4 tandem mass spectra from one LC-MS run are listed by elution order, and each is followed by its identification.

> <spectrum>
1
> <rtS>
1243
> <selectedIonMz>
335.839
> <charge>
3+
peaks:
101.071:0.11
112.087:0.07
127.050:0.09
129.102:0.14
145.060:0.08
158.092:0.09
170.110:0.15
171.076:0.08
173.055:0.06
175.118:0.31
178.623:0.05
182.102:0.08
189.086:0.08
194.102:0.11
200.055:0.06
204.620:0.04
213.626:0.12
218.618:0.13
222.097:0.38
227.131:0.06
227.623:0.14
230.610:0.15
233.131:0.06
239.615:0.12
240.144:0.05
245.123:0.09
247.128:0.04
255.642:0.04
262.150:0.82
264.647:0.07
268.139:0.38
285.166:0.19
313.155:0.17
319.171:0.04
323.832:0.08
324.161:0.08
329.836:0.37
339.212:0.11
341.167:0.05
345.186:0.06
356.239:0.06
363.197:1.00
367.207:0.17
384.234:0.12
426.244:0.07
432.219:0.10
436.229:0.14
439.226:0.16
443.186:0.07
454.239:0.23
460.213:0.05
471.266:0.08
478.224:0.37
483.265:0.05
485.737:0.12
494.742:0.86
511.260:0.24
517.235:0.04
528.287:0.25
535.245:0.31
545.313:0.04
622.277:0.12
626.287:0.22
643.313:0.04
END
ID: QRVSGN[Deamidated]TSR, probability 99%
Residues the ladder does not order: none
Annotation: {"a1+": 101.071, "imm. R-NH3": 112.087, "int(SG-H2O)": 127.050, "int(SG)": 145.060, "y1-NH3+": 158.092, "int(TS-H2O)": 171.076, "int(GN[Deamidated])": 173.055, "y1+": 175.118, "y3++": 182.102, "int(TS)": 189.086, "b4-H2O++": 227.131, "b4-NH3++": 227.623, "y4-H2O++": 230.610, "y4++": 239.615, "y2-NH3+": 245.123, "b5-H2O++": 255.642, "y2+": 262.150, "b5++": 264.647, "b2-NH3+": 268.139, "b2+": 285.166, "b6-H2O++": 313.155, "precursor-H2O+++": 329.836, "y3-H2O+": 345.186, "a3+": 356.239, "y3+": 363.197, "b3-NH3+": 367.207, "b3+": 384.234, "y8++": 439.226, "b4-NH3+": 454.239, "y4-H2O+": 460.213, "b4+": 471.266, "y4+": 478.224, "b5-NH3+": 511.260, "y5-H2O+": 517.235, "b5+": 528.287, "y5+": 535.245, "y6+": 622.277, "b6-NH3+": 626.287, "b6+": 643.313}

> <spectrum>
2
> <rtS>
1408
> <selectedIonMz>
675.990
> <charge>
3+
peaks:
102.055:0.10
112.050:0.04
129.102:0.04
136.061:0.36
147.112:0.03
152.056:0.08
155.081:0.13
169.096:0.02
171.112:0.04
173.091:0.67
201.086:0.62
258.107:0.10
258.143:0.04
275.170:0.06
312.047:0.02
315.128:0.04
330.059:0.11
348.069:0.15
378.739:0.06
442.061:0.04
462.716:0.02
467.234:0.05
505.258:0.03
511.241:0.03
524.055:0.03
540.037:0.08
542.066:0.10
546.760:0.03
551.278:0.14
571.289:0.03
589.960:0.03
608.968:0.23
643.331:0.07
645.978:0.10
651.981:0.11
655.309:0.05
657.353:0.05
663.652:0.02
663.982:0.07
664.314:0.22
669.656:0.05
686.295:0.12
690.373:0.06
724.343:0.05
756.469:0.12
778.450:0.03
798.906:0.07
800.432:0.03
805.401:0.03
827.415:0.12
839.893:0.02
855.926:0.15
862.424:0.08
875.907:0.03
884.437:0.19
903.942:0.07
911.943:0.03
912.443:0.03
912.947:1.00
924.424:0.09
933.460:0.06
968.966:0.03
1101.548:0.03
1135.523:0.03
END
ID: AEGGGGGGRPGAPAAGDGKTEQK selected as M+1, probability 90%
Residues the ladder does not order: G7-A12, G18-K19, T20-E21
Annotation: {"imm. E": 102.055, "y1-H2O+": 129.102, "y1+": 147.112, "int(PG)": 155.081, "int(AP)": 169.096, "a2+": 173.091, "b2+": 201.086, "b3+": 258.107, "y2-NH3+": 258.143, "y2+": 275.170, "b4+": 315.128, "b12++": 462.716, "y9++": 467.234, "y4+": 505.258, "b13++": 511.241, "b14++": 546.760, "y11++": 551.278, "y20+++": 589.960, "y21+++": 608.968, "y22+++": 651.981, "precursor-H2O+++": 669.656, "y6+": 690.373, "y17++": 798.906, "y7+": 805.401, "y18++": 827.415, "y19++": 855.926, "y8+": 862.424, "b21++": 875.907, "y20++": 884.437, "y21-H2O++": 903.942, "y21++": 912.947, "b12+": 924.424, "y9+": 933.460, "y11+": 1101.548}

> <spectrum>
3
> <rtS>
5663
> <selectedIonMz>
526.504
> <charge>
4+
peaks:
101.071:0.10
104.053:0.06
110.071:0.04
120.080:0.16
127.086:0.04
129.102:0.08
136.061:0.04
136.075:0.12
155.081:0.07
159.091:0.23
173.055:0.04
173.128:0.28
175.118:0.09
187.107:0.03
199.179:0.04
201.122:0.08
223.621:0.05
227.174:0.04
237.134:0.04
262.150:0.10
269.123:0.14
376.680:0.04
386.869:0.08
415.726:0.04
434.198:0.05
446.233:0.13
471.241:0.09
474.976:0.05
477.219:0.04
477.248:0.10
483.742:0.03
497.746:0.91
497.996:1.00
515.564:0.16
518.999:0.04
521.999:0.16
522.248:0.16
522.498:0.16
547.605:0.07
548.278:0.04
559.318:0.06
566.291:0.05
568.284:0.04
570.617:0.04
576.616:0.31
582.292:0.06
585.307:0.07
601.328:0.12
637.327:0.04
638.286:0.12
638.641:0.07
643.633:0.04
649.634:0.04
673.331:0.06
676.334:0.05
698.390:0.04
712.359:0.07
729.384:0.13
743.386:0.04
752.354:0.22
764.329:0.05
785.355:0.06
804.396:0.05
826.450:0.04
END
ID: DGWSLDRDRGDRDLPSSR, probability 99%
Residues the ladder does not order: S4-D6, R7-D8, R9-D11, P15-S16
Annotation: {"imm. W": 159.091, "b2+": 173.055, "y1+": 175.118, "y4++": 223.621, "y2+": 262.150, "y10+++": 386.869, "y7++": 415.726, "y4+": 446.233, "b12+++": 477.219, "y12+++": 477.248, "y17++++": 497.746, "y17++++ isotope": 497.996, "b13+++": 515.564, "precursor-H2O++++": 521.999, "precursor-NH3++++": 522.248, "precursor-NH3++++ isotope": 522.498, "y5+": 559.318, "y15+++": 582.292, "b17+++": 643.633, "b13-NH3++": 764.329}

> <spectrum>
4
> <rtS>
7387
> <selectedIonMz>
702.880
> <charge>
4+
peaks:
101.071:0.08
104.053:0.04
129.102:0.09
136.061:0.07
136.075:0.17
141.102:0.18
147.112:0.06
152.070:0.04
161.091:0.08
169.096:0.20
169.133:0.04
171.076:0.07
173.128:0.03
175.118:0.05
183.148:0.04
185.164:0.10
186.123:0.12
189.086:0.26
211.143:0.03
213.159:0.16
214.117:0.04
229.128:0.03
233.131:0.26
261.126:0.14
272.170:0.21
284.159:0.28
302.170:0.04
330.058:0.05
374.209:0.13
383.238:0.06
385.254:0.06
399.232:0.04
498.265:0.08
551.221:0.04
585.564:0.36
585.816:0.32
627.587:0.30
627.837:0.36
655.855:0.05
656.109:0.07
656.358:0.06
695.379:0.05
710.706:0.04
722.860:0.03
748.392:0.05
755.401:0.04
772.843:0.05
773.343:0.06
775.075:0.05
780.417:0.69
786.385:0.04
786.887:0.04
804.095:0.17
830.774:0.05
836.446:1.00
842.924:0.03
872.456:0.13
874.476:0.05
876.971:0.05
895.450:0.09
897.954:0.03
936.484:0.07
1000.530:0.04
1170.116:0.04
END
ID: TSIPAPLEKQPNQPLRPADKEPEPR, probability 90%
Residues the ladder does not order: T1-S2, P6-E8, P11-D19, K20-E21, P22-E23
Annotation: {"imm. Q": 101.071, "int(PA-CO)": 141.102, "a2+": 161.091, "int(PA)": 169.096, "b2-H2O+": 171.076, "y1+": 175.118, "int(IP-CO)": 183.148, "b2+": 189.086, "int(IP)": 211.143, "y2+": 272.170, "b3-H2O+": 284.159, "b3+": 302.170, "y4+": 498.265, "y22++++": 627.587, "y22++++ isotope": 627.837, "y23++++": 655.855, "y23++++ isotope": 656.109, "y23++++ 2nd isotope": 656.358, "y6+": 755.401, "y20+++": 780.417, "y21+++": 804.095, "y22+++": 836.446, "y15++": 872.456, "y16++": 936.484, "y17++": 1000.530, "y20++": 1170.116}

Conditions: The sample material stems from Homo sapiens. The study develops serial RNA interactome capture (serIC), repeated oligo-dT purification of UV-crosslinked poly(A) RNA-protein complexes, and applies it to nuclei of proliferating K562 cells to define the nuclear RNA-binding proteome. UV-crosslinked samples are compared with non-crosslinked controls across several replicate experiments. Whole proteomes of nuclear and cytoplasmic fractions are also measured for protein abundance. The protein sample was treated with trypsin for digestion. Fragmentation mode: HCD.